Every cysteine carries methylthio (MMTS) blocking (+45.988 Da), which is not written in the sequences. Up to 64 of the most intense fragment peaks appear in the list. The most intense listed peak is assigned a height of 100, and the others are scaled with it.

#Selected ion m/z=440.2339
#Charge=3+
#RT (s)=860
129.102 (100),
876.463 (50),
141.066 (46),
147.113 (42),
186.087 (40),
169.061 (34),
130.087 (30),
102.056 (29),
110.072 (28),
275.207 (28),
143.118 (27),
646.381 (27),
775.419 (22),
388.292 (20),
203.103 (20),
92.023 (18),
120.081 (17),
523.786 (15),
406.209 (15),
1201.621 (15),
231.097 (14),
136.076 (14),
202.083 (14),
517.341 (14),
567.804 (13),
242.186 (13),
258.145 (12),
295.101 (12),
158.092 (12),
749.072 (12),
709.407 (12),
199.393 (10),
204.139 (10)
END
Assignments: {"E immonium": 102.056, "y1-H2O": 129.102, "y1-NH3": 130.087, "y1": 147.113, "a2": 158.092, "b2-NH3": 169.061, "b2": 186.087, "int. NS": 202.083, "int. TE-CO": 203.103, "int. TE": 231.097, "int. IK": 242.186, "int. SGL": 258.145, "y2": 275.207, "y3": 388.292, "y4": 517.341, "y9²⁺": 523.786, "y5": 646.381, "y6": 775.419, "y7": 876.463}
Proposed peptide: ANSGLTEEEIKK
ID confidence: near certain
Formula: C55H95N15O22
Monoisotopic mass: 1317.6776 Da
Precursor mass error: +1.7 ppm
Intensity explained: 68%
Bonds covered: 9 of 11
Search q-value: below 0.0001
Observed mass: 1317.680 Da

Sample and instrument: Proteins were proteolysed with trypsin. The instrument was Q Exactive.